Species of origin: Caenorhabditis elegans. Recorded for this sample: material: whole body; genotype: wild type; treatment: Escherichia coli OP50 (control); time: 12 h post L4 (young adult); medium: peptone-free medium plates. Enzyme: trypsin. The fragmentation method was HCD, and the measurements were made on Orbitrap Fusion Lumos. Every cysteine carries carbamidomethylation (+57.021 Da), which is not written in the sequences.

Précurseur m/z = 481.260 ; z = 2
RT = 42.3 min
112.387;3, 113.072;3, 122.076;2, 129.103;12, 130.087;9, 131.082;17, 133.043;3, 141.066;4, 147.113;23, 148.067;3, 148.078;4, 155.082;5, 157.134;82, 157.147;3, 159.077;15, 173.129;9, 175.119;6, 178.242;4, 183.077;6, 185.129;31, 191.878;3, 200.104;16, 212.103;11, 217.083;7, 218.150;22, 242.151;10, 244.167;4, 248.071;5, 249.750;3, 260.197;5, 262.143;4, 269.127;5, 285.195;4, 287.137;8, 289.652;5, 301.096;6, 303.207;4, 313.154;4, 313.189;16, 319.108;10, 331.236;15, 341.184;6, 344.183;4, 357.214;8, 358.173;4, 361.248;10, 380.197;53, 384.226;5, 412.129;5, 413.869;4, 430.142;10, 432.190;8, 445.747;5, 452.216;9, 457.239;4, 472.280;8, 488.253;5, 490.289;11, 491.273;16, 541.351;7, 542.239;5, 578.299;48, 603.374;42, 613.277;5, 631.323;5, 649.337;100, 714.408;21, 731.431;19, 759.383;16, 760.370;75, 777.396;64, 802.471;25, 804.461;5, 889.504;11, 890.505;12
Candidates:
  ALQASCLAK	very strong, 99%
Modified residues: only the fixed ones
Matched intensity: 69%
Bond coverage: 8 of 8
From protein: Fructose-bisphosphate aldolase 1 (aldo-1, P54216)
Protein positions: 307-315
Protein's organism: Caenorhabditis elegans
Precursor neutral mass: 960.505 Da
Residues whose order the peaks leave open: none
Assigned peaks: 129.103 -> y1-H2O, 130.087 -> y1-NH3, 131.082 -> internal AS-CO, 133.043 -> C(cam) immonium, 141.066 -> internal AS-H2O, 147.113 -> y1, 157.134 -> a2, 159.077 -> internal AS, 185.129 -> b2, 200.104 -> internal QA, 218.150 -> y2, 242.151 -> internal LQ, 248.071 -> internal SC, 269.127 -> internal QAS-H2O, 285.195 -> a3, 287.137 -> internal QAS, 289.652 -> y5++, 301.096 -> internal ASC-H2O, 313.189 -> b3, 319.108 -> internal ASC, 331.236 -> y3, 380.197 -> y7-H2O++, 384.226 -> b4, 432.190 -> internal ASCL, 445.747 -> y8++, 491.273 -> y4, 578.299 -> y5, 613.277 -> b6-H2O, 631.323 -> y6-H2O, 649.337 -> y6, 759.383 -> y7-H2O, 760.370 -> y7-NH3, 777.396 -> y7